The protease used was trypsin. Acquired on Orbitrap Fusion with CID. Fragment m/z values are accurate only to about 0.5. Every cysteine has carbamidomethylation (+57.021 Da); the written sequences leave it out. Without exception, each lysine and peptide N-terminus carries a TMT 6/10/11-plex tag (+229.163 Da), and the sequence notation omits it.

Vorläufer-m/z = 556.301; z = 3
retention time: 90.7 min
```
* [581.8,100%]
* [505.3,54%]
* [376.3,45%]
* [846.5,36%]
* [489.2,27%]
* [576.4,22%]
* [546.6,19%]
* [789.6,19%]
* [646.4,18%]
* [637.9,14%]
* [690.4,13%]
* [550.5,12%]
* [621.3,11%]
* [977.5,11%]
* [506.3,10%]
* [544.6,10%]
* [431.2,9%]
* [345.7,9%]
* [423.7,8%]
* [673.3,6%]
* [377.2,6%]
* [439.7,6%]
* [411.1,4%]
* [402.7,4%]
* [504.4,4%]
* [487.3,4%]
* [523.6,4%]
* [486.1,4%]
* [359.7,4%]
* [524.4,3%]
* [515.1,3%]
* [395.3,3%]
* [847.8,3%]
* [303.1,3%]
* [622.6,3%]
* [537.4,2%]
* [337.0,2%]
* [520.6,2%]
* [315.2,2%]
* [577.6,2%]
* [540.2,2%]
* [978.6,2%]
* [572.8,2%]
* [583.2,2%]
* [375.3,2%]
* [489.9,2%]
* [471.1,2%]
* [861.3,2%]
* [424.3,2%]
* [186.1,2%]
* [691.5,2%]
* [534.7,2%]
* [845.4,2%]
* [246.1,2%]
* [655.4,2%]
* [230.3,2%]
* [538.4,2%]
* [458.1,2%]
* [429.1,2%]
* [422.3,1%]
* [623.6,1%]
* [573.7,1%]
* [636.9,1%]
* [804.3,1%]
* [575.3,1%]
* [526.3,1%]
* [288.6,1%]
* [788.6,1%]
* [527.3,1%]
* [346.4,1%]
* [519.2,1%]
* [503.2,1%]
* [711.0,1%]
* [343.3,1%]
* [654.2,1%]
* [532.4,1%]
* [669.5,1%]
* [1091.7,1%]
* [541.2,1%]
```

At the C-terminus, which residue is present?
K (lysine).

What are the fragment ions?
y1 +K (376.3), y2 +E (505.3), y3 +A (576.4), y4 +N (690.4), y4²⁺ (345.7), y6²⁺ +GM (439.7), b3 +IYD (621.3), b5 +PA (789.6), b5²⁺ (395.3), b6 +G (846.5), b6²⁺ (423.7), b7 +M (977.5), b7²⁺ (489.2), b8²⁺ +N (546.6), b10²⁺ +AE (646.4), y2-H2O (487.3), y4-NH3 (673.3), b8-H2O²⁺ (537.4), a1 (315.2), y6-NH3²⁺ or y6-H2O²⁺ (431.2), precursor-H2O³⁺ (550.5), y1 13C (377.2), y4 13C (691.5), b7 13C (978.6)

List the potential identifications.
- IYDPAGMNAEK (firm)